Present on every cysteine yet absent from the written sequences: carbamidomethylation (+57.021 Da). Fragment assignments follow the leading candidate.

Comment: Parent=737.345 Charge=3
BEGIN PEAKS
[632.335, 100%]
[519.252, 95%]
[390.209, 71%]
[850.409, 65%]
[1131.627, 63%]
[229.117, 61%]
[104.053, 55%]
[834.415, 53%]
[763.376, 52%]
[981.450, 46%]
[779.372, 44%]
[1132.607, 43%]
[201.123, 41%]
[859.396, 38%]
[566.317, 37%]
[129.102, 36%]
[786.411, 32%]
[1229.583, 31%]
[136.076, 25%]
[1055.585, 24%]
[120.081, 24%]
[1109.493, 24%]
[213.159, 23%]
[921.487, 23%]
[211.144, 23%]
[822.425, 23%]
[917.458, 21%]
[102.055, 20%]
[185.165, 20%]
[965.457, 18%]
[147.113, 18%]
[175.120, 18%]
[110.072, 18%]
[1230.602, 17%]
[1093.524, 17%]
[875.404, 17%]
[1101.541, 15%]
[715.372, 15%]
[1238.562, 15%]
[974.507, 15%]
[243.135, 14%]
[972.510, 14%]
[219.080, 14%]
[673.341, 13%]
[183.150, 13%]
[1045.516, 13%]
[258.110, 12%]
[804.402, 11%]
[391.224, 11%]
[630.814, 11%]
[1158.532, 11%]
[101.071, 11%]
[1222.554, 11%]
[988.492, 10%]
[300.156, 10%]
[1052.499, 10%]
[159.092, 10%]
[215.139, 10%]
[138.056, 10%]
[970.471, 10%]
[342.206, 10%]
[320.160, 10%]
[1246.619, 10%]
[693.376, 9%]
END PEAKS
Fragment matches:
* 102.055 = imm(E)
* 104.053 = imm(M)
* 175.120 = y1
* 258.110 = int(AAD)
* 300.156 = int(ADI)
* 390.209 = y4
* 519.252 = y5
* 632.335 = y6
* 673.341 = b6
* 715.372 = y7-CH4SO
* 779.372 = y7
* 786.411 = y8-CH4SO
* 850.409 = y8
* 859.396 = b8
* 981.450 = y9
* 988.492 = y10-CH4SO
* 1045.516 = y11-CH4SO
* 1052.499 = y10
* 1101.541 = b10
* 1109.493 = y11
* 1158.532 = b11
* 1229.583 = b12
* 1238.562 = y12
Possible identities:
1. MKDLNAADIEGAMAM[+15.9949]IEGSAR (confidence 0.65)
2. MKDLNAADIEGAM[+15.9949]AMIEGSAR (confidence 0.30)
Too few site-determining ions to place the modification firmly.

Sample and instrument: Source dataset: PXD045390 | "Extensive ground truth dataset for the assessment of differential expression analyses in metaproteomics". Digest: trypsin. The fragmentation method was HCD, and the measurements were made on Orbitrap Exploris 480.